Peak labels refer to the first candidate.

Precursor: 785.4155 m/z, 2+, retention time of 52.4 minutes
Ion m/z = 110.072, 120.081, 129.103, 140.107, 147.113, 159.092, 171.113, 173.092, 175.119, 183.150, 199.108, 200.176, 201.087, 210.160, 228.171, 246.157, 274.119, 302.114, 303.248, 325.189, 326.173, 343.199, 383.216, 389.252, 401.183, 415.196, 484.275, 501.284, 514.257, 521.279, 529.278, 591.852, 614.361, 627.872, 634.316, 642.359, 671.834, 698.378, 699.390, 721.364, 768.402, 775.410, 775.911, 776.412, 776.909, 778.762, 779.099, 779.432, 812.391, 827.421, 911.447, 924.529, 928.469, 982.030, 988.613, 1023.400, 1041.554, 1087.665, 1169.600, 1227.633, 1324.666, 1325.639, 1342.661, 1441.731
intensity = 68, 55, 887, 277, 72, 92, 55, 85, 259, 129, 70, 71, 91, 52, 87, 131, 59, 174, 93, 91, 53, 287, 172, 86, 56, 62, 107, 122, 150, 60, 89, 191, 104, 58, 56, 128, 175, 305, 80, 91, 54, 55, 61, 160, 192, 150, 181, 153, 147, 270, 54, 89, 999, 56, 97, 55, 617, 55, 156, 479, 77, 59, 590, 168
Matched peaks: 110.07 = H immonium; 159.09 = W immonium; 175.12 = y1; 200.18 = a2; 210.16 = b2-H2O; 228.17 = b2; 246.16 = y2; 274.12 = int. DW-CO; 302.11 = int. DW; 325.19 = b3-H2O; 326.17 = b3-NH3; 343.20 = b3; 383.22 = y3; 401.18 = int. VDW; 415.20 = int. DWL; 501.28 = a4; 514.26 = y4; 521.28 = y8^2+; 529.28 = b4; 642.36 = b5; 671.83 = y10^2+; 698.38 = y5; 721.36 = y11^2+; 776.41 = precursor-H2O^2+; 776.91 = precursor-NH3^2+; 827.42 = y6; 911.45 = y7-NH3; 928.47 = y7; 1041.55 = y8; 1169.60 = b9-H2O; 1227.63 = y9; 1324.67 = b10; 1325.64 = y10-NH3; 1342.66 = y10; 1441.73 = y11
Proposed peptides:
1) KVDWLTEK[Propionyl]MHAR	90%
PTMs: propionylation on K8 | Chemical formula: C70H112N20O19S | Order not fixed by the main ion series: none

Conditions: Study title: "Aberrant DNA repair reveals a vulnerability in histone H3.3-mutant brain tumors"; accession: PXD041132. Species: Homo sapiens. The sample: strain: U2OS; material: cells (histone gel bands from total extract). Protease used: trypsin. Instrument: Q Exactive HF, HCD.